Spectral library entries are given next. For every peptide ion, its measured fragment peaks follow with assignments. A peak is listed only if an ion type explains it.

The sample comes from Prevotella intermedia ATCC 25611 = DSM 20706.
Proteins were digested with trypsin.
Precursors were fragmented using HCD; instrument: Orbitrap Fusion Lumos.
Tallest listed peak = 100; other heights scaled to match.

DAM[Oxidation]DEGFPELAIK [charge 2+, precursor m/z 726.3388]
120.080	6	imm F
129.102	13	y(1)-H2O
130.086	12	y(1)-NH3
147.112	28	y(1)
159.076	12	a(2)
187.071	14	b(2)
219.079	5	int AM[Oxidation]
227.102	11	int PE
260.196	18	y(2)
263.069	28	int M[Oxidation]D
270.108	8	b(3)-CH4SO
302.097	5	int DEG
316.095	11	b(3)-H2O
331.233	28	y(3)
334.106	26	b(3)
340.186	21	int PEL
385.135	5	b(4)-CH4SO
392.111	12	int M[Oxidation]DE
411.223	24	int PELA
431.122	8	b(4)-H2O
444.317	21	y(4)
449.133	18	b(4)
514.176	8	b(5)-CH4SO
524.306	10	int PELAI
560.163	4	b(5)-H2O
571.197	4	b(6)-CH4SO
573.356	4	y(5)
578.175	6	b(5)
635.196	5	b(6)
670.412	100	y(6)
694.339	7	prec-CH4SO²⁺
694.841	8	prec-CH4SO²⁺ iso1
718.266	5	b(7)-CH4SO
817.481	18	y(7)
874.500	69	y(8)
985.525	4	y(9)-H2O
1003.543	21	y(9)
1118.568	33	y(10)
1119.571	37	y(10) iso1
Probability: 99%

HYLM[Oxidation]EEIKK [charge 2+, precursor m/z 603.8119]
86.096	6	imm L/I
110.071	64	imm H
129.102	100	y(1)-H2O
130.086	16	y(1)-NH3
136.075	12	imm Y
147.112	37	y(1)
242.186	10	int IK
257.196	8	y(2)-H2O
273.134	53	a(2)
275.207	31	y(2)
301.129	63	b(2)
388.291	17	y(3)
396.202	15	b(3)-H2O
414.212	10	b(3)
517.331	5	y(4)
519.210	10	int LM[Oxidation]EE
535.282	6	y(8)²⁺
561.250	7	b(4)
571.812	86	prec-CH4SO²⁺
594.807	11	prec-H2O²⁺
690.291	15	b(5)
729.411	14	y(6)-CH4SO
755.333	19	b(6)-CH4SO
793.407	11	y(6)
801.325	5	b(6)-H2O
819.332	44	b(6)
842.497	33	y(7)-CH4SO
868.417	17	b(7)-CH4SO
904.422	11	a(7)
906.494	44	y(7)
932.416	33	b(7)
996.509	6	b(8)-CH4SO
1005.558	25	y(8)-CH4SO
1060.510	6	b(8)
1069.557	29	y(8)
Probability: 99%